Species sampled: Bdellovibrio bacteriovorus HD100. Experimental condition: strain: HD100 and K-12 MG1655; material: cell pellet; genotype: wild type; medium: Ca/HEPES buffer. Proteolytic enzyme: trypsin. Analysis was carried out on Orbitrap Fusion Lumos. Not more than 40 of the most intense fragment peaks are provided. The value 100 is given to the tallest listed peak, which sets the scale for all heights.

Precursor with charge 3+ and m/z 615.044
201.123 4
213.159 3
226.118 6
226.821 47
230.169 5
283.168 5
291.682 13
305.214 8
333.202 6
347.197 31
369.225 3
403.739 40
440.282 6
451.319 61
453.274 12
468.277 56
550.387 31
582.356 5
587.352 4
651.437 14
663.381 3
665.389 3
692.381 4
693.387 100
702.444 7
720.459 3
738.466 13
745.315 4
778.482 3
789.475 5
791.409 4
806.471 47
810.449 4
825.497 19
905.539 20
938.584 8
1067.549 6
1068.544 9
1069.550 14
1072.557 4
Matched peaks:
internal LS 201.123
internal IV 213.159
internal PQ 226.118
cleaved tag 305.214
a1 440.282
y1 451.319
b1 468.277
y2 550.387
y3 651.437
a3 665.389
b3 693.387
y4-H2O 720.459
y4 738.466
b4 806.471
y5 825.497
b5 905.539
y6 938.584
Hits: {"(tmtpro)-YPQIVLSSTVK(tmtpro)": "confident"}
Mods: a TMTpro tag on the N-terminus and a TMTpro tag on K11